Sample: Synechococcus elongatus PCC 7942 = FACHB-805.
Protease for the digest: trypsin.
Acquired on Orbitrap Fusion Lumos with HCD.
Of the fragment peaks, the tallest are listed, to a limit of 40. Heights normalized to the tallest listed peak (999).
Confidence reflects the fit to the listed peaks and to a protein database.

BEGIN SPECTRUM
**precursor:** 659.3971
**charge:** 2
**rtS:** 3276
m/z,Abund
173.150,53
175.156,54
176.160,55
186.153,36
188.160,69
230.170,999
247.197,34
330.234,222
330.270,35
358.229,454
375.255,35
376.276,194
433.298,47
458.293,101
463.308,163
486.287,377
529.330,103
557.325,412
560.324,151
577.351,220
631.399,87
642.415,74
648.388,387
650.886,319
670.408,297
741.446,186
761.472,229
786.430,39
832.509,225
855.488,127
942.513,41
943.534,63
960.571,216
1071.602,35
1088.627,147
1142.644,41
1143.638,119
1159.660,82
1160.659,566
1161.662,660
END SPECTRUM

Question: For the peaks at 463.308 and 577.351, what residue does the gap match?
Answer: The separation is 114.043, consistent with asparagine (N) at residue mass 114.043.

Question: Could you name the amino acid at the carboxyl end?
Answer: It is lysine (K).

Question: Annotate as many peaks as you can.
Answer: 376.276 y(1) | 463.308 y(2) | 577.351 y(3) | 648.388 y(4) | 761.472 y(5) | 832.509 y(6) | 960.571 y(7) | 358.229 b(1) | 486.287 b(2) | 557.325 b(3) | 670.408 b(4) | 741.446 b(5) | 855.488 b(6) | 942.513 b(7) | 560.324 y(3)-NH3 | 943.534 y(7)-NH3 | 330.234 a(1) | 458.293 a(2) | 529.330 a(3) | 642.415 a(4) | 650.886 parent-NH3(2+) | 230.170 cleaved tag

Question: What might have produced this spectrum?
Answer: {"(+229.16)-QQAIANSK(+229.16)": "high"}

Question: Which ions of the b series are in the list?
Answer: b1, b2, b3, b4, b5, b6 and b7.

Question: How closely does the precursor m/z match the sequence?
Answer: From the calculated m/z, 659.3982, an error of -1.6 ppm follows.